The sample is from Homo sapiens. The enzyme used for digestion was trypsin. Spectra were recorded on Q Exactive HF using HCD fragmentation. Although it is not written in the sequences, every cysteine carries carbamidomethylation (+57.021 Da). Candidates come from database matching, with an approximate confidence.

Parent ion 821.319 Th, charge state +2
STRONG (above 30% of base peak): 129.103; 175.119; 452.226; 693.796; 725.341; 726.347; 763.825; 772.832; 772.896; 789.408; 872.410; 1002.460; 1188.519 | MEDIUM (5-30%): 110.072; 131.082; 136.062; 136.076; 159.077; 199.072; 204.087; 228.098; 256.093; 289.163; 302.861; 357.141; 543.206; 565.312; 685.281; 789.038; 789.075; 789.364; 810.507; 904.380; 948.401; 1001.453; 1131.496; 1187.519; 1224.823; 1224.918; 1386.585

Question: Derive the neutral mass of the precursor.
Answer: From (m/z − 1.00728) × 2 we get 1640.623 Da.

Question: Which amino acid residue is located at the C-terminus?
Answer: Arginine [R].

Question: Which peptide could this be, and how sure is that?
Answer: SAS(+79.97)EGEEFCIYNR, 0.95

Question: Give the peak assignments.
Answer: 131.082 [a2]; 136.076 [Y immonium]; 159.077 [b2]; 175.119 [y1]; 228.098 [b3-H3PO4]; 289.163 [y2]; 357.141 [b4-H3PO4]; 452.226 [y3]; 543.206 [b6-H3PO4]; 565.312 [y4]; 725.341 [y5]; 872.410 [y6]; 1001.453 [y7]; 1187.519 [y9]